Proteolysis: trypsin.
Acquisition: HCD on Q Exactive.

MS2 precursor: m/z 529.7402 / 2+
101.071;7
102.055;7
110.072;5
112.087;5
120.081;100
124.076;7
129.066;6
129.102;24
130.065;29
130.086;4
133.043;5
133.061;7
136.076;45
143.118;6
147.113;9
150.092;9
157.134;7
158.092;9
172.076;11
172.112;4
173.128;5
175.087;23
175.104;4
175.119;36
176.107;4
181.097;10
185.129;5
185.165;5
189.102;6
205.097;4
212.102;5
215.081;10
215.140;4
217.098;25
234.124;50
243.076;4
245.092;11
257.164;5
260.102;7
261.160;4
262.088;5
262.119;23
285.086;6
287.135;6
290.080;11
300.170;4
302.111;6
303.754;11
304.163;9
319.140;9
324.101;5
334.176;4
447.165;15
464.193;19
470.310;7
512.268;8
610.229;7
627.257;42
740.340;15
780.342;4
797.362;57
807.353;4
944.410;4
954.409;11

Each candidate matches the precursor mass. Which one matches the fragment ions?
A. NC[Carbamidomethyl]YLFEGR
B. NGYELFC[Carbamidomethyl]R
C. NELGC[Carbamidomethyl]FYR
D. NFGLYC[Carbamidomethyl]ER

D
Matched fragment ions of the b and y series: 1 for A, 1 for B, 1 for C and 8 for D.

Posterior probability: 99%
Annotation: y1 at 175.119, y2 at 304.163, y3 at 464.193, y4 at 627.257, y5 at 740.340, y6 at 797.362, b2 at 262.119, b3 at 319.140, y1-NH3 at 158.092, y2-NH3 at 287.135, y3-NH3 at 447.165, y4-NH3 at 610.229, y6-NH3 at 780.342, b2-NH3 at 245.092, b3-NH3 at 302.111, a2 at 234.124, internal-FG at 205.097, internal-C[Carbamidomethyl]E-CO at 262.088, internal-C[Carbamidomethyl]E at 290.080, internal-YC[Carbamidomethyl] at 324.101, internal-GLY at 334.176, E immonium at 102.055, R-NH3 immonium at 112.087, F immonium at 120.081, C(cam) immonium at 133.043, Y immonium at 136.076